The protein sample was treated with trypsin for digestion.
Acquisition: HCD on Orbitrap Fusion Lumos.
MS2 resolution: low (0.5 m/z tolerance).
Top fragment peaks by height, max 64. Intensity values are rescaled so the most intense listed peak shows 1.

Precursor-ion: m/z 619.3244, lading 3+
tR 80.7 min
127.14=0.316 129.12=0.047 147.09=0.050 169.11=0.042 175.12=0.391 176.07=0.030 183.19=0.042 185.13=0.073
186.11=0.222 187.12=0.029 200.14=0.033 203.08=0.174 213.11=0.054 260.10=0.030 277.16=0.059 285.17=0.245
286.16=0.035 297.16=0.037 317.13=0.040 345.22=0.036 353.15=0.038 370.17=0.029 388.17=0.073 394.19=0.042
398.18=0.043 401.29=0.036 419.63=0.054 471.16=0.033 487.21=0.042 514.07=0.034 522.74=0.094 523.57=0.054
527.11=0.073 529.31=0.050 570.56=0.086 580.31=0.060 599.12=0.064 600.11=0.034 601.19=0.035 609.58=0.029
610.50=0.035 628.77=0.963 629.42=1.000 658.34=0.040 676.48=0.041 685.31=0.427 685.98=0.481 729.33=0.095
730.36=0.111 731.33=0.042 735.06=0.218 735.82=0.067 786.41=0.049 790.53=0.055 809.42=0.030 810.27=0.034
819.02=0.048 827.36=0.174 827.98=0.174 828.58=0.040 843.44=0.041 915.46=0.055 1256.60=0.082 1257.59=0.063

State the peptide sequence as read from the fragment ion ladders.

Taking the precursor at m/z 619.3244 with its charge of 3+, we get a neutral mass of 1854.951 Da.

For the y series, read from the C-terminus and start from water plus a proton (19.018):
y1 175.12: +156.10 = R
y3 401.29: +226.17 = a gap that may be E + P, or L/I + L/I (this step gives no order)
y4 529.31: +128.02 = K/Q
y5 658.34: +129.03 = E
y6 786.41: +128.07 = K/Q
y7 915.46: +129.05 = E
y ion 1256.60: +341.14 = a gap that this step does not resolve
Step from the final y ion to the whole peptide (MH+): 599.36 = a gap that this step does not resolve

b series from the N-terminal end, starting value H+ (1.007):
b2 203.08: +202.07 = a gap that may be A + M, or D + S, or T + T (this step gives no order)
b3 260.10: +57.02 = G
b4 388.17: +128.07 = K/Q
b5 487.21: +99.04 = V

The complement of y 1256.60 lies 113.16 from b 487.21: L/I

These singly charged ions give only part of the sequence: {202.07}G(K/Q)VL{341.14}E(K/Q)E(K/Q){226.17}R. Leu and Ile weigh the same, so both are written L.

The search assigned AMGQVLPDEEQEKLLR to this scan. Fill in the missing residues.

The gap of 202.07 is AM, calculated 202.078.
The gap of 341.14 is PDE, calculated 341.122.
The gap of 226.17 is LL, calculated 226.168.
Total: 1854.951 Da calculated, 1854.951 Da from the precursor.

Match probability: 99%
Identified fragments: y1 = 175.12, y3 = 401.29, y4 = 529.31, y5 = 658.34, y6 = 786.41, y7 = 915.46, y8^2 = 522.74, y9^2 = 580.31, y10 = 1256.60, y10^2 = 628.77, y11^2 = 685.31, y12^2 = 735.06, y14^2 = 827.36, b2 = 203.08, b3 = 260.10, b4 = 388.17, b5 = 487.21, b2-18 = 185.13, b4-18 = 370.17, y10 M+1 = 1257.59